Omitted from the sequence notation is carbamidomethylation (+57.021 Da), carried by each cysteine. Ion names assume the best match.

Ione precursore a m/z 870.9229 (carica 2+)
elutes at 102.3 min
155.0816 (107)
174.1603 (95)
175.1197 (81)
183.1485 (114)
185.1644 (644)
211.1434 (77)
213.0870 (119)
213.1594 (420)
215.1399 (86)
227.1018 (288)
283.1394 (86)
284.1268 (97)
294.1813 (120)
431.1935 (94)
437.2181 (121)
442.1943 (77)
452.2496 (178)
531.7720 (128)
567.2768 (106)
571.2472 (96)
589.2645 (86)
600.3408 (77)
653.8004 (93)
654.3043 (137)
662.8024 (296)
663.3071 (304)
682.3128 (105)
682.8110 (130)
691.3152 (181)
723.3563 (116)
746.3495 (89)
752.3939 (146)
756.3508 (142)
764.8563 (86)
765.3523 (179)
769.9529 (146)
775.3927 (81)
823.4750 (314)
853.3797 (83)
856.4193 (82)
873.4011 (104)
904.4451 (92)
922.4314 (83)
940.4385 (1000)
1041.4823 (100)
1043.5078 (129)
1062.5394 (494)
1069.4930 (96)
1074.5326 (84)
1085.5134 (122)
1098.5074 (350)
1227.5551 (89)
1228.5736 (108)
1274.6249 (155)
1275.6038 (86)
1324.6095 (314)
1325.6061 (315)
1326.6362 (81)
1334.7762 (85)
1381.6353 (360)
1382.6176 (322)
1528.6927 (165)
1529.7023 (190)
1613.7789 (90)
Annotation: 294.1813: y2 +FK; 452.2496: y4 +GT; 567.2768: y5 +D; 940.4385: y8 +PFE; 1041.4823: y9 +T; 1098.5074: y10 +G; 1227.5551: y11 +E; 1324.6095: y12 +P; 662.8024: y12^2; 1381.6353: y13 +G; 691.3152: y13^2; 1528.6927: y14 +F; 764.8563: y14^2; 213.1594: b2 +VI; 922.4314: y8-H2O; 653.8004: y12-H2O^2; 682.3128: y13-H2O^2; 185.1644: a2; 155.0816: internal-GP; 227.1018: internal-PE; 431.1935: internal-FGPE; 654.3043: y12-H2O^2 isotope; 663.3071: y12^2 isotope; 682.8110: y13-H2O^2 isotope; 1325.6061: y12 isotope; 1529.7023: y14 isotope
Top hit: VIFGPEGTPFEDGTFK
Match probability: 99%
Close rivals: none found
Modified residues: none
Chemical formula: C82H117N17O25
Cleavages seen: 10 of 15
Residues whose order the peaks leave open: V1-I2, P9-E11, G13-T14, F15-K16

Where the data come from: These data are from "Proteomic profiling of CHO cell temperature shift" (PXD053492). The sample under study is from Cricetulus griseus. Proteins were proteolysed with trypsin. Spectra were recorded on Orbitrap Eclipse using HCD fragmentation.